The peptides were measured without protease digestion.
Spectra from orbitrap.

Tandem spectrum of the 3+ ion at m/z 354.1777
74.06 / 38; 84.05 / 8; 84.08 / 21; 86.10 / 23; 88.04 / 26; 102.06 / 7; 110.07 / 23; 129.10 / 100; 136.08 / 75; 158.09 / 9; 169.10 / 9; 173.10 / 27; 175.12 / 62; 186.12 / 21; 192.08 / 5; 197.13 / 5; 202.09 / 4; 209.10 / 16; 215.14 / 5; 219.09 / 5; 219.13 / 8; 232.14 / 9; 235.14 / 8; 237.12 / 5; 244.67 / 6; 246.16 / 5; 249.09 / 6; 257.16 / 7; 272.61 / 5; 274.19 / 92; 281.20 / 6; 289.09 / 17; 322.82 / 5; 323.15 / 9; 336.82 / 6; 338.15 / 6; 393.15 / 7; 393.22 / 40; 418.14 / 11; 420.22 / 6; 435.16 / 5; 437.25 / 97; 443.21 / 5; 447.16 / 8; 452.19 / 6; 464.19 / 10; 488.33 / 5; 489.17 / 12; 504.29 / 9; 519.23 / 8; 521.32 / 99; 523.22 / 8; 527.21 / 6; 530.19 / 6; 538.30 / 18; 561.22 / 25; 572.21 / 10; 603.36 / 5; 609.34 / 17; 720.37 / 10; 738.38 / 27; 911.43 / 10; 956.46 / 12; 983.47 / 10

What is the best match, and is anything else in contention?
NAHEATYVR
Confidence: 99%

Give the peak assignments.
84.05: imm E-H2O
102.06: imm E
110.07: imm H
136.08: imm Y
158.09: a(2)
175.12: y(1)
209.10: AH internal
219.13: y(3)²⁺
257.16: y(2)-NH3
274.19: y(2)
323.15: b(3)
338.15: AHE internal
435.16: b(4)-NH3
437.25: y(3)
452.19: b(4)
523.22: b(5)
538.30: y(4)
609.34: y(5)
720.37: y(6)-H2O
738.38: y(6)

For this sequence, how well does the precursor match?
m/z calculated: 354.1772. Resulting error: +1.4 ppm.

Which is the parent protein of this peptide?
Pleckstrin homology domain-containing family B member 1 (PLEKHB1, Q9UF11), residues 182 to 190.

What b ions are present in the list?
b3, b4 and b5.

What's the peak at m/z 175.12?
The annotation at m/z 175.12 is y(1), which stands for the last residue (R), charge 1+.